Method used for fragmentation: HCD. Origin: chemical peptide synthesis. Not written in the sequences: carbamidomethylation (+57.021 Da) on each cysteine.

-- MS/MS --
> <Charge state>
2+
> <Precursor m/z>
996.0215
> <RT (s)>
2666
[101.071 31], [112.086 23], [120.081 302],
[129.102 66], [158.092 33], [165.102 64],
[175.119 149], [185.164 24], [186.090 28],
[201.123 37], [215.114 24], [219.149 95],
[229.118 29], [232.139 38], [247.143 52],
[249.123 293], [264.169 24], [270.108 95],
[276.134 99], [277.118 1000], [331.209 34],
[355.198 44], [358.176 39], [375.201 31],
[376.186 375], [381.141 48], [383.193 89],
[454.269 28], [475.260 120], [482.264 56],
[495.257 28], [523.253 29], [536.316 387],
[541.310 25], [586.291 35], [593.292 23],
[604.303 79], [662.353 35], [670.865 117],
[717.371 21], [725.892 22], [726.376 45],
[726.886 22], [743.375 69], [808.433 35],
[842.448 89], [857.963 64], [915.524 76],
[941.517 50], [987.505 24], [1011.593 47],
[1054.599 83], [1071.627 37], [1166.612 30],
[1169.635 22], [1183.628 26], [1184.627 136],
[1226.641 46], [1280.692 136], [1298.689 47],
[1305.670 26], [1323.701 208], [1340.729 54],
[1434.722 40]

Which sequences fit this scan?
FEVFQPGDLVVREGSVGR, secure, 99%

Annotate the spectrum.
- 101.07: imm Q
- 112.09: imm R-NH3
- 120.08: imm F
- 158.09: y1-NH3
- 175.12: y1
- 201.12: internal-EV-CO
- 215.11: y2-NH3
- 219.15: internal-VF-CO
- 229.12: internal-EV
- 232.14: y2
- 247.14: internal-VF
- 249.12: a2
- 270.11: internal-PGD
- 276.13: internal-FQ
- 277.12: b2
- 331.21: y3
- 358.18: b3-H2O
- 375.20: internal-VFQ
- 376.19: b3
- 383.19: internal-PGDL
- 475.26: y5
- 495.26: a4
- 523.25: b4
- 536.32: y10^2
- 586.29: y6-H2O
- 604.30: y6
- 662.35: y13-NH3^2
- 670.87: y13^2
- 725.89: y14-H2O^2
- 726.38: y14-NH3^2
- 743.38: y7-NH3
- 808.43: y15^2
- 842.45: y8-NH3
- 857.96: y16^2
- 941.52: y9-NH3
- 987.51: prec-NH3^2
- 1054.60: y10-NH3
- 1071.63: y10
- 1169.64: y11-NH3
- 1226.64: y12-NH3
- 1323.70: y13-NH3
- 1340.73: y13

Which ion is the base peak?
The identity of the m/z 277.118 peak is b2: the first 2 residues (FE), charge 1+.

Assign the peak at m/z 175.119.
Assignment for m/z 175.119: y1, i.e. the last residue (R), charge 1+.